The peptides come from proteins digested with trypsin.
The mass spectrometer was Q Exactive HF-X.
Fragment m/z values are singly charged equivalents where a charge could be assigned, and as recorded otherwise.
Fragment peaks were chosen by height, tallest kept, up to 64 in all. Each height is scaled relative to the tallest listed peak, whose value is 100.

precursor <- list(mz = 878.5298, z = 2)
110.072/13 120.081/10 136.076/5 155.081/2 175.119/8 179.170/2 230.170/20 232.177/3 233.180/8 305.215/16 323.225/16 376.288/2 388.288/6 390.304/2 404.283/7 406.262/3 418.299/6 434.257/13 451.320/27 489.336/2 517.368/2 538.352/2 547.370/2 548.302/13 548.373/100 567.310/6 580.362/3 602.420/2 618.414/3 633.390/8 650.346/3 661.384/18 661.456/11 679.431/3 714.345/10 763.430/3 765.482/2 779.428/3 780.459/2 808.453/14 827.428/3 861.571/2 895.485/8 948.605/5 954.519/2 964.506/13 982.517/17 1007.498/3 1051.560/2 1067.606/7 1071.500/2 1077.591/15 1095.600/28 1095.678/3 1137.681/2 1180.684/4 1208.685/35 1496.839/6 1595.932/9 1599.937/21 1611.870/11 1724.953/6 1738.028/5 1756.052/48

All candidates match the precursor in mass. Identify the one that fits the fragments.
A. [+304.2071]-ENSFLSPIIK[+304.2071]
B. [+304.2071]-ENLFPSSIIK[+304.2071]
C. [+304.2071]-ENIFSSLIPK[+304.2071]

C, i.e. [+304.2071]-ENIFSSLIPK[+304.2071].

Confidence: secure, 99%
Matched peaks: [(120.081, "Imm-F"), (305.215, "whole tag"), (406.262, "a(1)"), (434.257, "b(1)"), (451.320, "y(1)"), (548.302, "b(2)"), (548.373, "y(2)"), (633.390, "a(3)"), (661.384, "b(3)"), (661.456, "y(3)"), (780.459, "a(4)"), (808.453, "b(4)"), (861.571, "y(5)"), (895.485, "b(5)"), (948.605, "y(6)"), (954.519, "a(6)"), (964.506, "b(6)-H2O"), (982.517, "b(6)"), (1067.606, "a(7)"), (1077.591, "b(7)-H2O"), (1095.600, "b(7)"), (1095.678, "y(7)"), (1180.684, "a(8)"), (1208.685, "b(8)"), (1756.052, "prec")]